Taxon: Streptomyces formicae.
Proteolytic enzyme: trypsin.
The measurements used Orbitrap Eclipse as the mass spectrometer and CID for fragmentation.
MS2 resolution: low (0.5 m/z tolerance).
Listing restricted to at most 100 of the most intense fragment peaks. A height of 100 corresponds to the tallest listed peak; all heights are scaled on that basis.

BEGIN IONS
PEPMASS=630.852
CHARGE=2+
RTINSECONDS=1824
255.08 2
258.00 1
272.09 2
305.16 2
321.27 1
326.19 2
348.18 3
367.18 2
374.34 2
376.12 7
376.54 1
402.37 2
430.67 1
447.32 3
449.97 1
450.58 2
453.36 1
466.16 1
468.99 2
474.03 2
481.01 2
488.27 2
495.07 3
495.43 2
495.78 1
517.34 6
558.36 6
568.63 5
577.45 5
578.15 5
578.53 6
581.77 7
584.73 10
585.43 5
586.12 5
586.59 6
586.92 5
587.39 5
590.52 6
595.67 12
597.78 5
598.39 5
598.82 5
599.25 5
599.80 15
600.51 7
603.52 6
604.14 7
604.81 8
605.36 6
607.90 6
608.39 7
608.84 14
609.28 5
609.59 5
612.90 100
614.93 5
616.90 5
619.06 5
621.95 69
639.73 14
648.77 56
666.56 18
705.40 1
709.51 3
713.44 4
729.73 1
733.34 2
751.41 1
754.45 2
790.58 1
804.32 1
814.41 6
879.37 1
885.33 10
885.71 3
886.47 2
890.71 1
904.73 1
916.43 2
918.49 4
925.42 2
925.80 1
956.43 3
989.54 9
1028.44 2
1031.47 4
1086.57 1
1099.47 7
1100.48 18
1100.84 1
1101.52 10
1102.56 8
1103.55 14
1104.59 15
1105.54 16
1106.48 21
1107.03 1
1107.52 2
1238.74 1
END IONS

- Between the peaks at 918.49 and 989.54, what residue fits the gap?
  The observed gap, 71.05, agrees with the residue mass of alanine (A), 71.04.

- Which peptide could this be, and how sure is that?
  [+304.2071]-AATGGAGQAPR
Estimated probability: 99%

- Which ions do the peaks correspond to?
  621.95 = precursor-H2O^2; 885.33 = y10; 989.54 = b9; 376.12 = b1; 814.41 = y9; 577.45 = a4; 713.44 = y8; 918.49 = b8; 447.32 = b2; 348.18 = a1; 733.34 = b6

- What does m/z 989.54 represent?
  m/z 989.54 is due to b9, that is, the first 9 residues (AATGGAGQA), charge 1+.

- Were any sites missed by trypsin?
  Zero.

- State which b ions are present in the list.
  b1, b2, b6, b8 and b9.

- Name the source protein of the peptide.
  ABC transporter ATP-binding protein (KY5_0638, A0A291Q2E8), residues 74 to 84.